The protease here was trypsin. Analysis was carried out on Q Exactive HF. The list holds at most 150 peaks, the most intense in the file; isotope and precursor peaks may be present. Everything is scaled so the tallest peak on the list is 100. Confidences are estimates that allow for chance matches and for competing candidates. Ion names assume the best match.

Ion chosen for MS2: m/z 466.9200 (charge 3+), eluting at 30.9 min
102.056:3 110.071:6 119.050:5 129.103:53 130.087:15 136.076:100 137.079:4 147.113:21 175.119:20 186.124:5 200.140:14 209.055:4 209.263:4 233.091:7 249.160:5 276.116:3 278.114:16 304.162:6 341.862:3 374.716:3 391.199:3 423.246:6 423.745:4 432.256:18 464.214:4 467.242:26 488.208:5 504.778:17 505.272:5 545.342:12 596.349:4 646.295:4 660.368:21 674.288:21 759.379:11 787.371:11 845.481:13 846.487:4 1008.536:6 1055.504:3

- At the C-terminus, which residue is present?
  R, arginine.

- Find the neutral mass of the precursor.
  1397.738 Da, where the mass equals 3 times (m/z − 1.00728).

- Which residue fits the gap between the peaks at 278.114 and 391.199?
  The observed gap, 113.085, agrees with the residue mass of leucine or isoleucine (L/I), 113.084.

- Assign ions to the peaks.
  y1+ +R 175.119, y2+ +E 304.162, y3+ +K 432.256, y4+ +I 545.342, y5+ +D 660.368, y7+ +GK 845.481, y7++ 423.246, y8++ +Y 504.778, b2+ +YN 278.114, b3+ +L 391.199, int GK 186.124, int YGKD 464.214, imm. E 102.056, imm. Y 136.076, imm. Y 13C 137.079, y7++ 13C 423.745, y7+ 13C 846.487

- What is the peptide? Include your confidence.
  YNLYGKDIKER, secure, 99%

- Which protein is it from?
  Glutathione S-transferase A1 (GSTA1, P08263), residues 79 to 89; the same sequence is also encoded elsewhere (other genes: 1).

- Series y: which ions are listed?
  y1, y2, y3, y4, y5, y7 and y8.